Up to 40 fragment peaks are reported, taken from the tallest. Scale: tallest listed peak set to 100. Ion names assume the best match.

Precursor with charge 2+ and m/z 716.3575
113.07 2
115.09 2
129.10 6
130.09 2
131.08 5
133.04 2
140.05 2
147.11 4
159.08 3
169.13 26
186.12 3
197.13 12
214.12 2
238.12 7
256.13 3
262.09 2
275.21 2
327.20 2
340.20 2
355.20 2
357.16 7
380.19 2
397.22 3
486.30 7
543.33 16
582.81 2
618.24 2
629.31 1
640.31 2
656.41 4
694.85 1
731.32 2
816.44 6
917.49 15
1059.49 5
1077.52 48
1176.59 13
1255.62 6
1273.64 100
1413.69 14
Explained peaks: 147.11 -> y1, 275.21 -> y2, 486.30 -> y4, 543.33 -> y5, 656.41 -> y6, 816.44 -> y7, 917.49 -> y8, 1077.52 -> y9, 1176.59 -> y10, 1273.64 -> y11, 159.08 -> b2, 256.13 -> b3, 355.20 -> b4, 129.10 -> y1-H2O, 130.09 -> y1-NH3, 238.12 -> b3-H2O, 131.08 -> a2, 327.20 -> a4, 169.13 -> internal-PV-CO, 197.13 -> internal-PV, 262.09 -> internal-C[+57.0215]T, 340.20 -> internal-PNK, 357.16 -> internal-PVC[+57.0215], 397.22 -> internal-GPNK, 618.24 -> internal-PVC[+57.0215]TC[+57.0215], 731.32 -> internal-PVC[+57.0215]TC[+57.0215]I, 133.04 -> C(cam) immonium
Candidate sequences:
#1 GTPVC[+57.0215]TC[+57.0215]IGPNKK: 99%
Modified residues: carbamidomethylation on C5 and carbamidomethylation on C7 | Precursor error: -0.4 ppm | Intensity explained: 87% | Bond coverage: 10 of 12 | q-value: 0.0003 | Taxon: Nematostella vectensis

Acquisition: Taxonomy: Nematostella vectensis. The digest was prepared with trypsin. The instrument used was Q Exactive. Multiply charged fragments may be listed at their singly charged m/z, since the data were charge-deconvoluted.